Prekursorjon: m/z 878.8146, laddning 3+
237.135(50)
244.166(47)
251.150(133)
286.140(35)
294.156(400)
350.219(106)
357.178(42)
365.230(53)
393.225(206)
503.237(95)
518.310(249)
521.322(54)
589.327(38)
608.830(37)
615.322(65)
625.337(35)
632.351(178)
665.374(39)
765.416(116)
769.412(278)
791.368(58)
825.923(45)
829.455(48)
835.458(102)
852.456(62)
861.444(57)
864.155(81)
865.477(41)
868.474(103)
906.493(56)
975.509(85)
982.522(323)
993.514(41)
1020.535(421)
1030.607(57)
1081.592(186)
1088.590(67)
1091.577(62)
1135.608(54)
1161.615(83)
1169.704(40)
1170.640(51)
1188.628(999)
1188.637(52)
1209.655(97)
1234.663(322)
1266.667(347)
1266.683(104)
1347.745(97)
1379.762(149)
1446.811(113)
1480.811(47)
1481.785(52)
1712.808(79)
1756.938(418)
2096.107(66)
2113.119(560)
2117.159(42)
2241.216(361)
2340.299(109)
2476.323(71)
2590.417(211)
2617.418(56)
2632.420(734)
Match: GHGGTIVNVASLAGLVPAPASPVYTASK
ID confidence: very likely, 90%
Chemical formula: C118H192N32O36
Calculated mass: 2633.4177 Da
Share of listed intensity explained: 28%
Cleavages seen: 11 of 27
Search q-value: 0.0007
Protein: 15-hydroxyprostaglandin dehydrogenase [NAD(+)] (NEMVEDRAFT_v1g230205, A7SGX6)
Residues: 136-163
Measured neutral mass: 2633.422 Da
Explained peaks: y7 at 765.416; y8 at 852.456; y10 at 1020.535; y11 at 1091.577; y12 at 1188.628; b9 at 835.458; b10 at 906.493; b11 at 993.514; b13^2+ at 589.327; b14 at 1234.663; b15 at 1347.745; b16 at 1446.811; b11-H2O at 975.509; b12-H2O at 1088.590; b14-H2O^2+ at 608.830; b15-H2O^2+ at 665.374

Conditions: Sample origin: Nematostella vectensis. The digesting enzyme was trypsin. Mass spectrometer used: Q Exactive. Charge deconvolution was applied to those fragments whose charge was readable.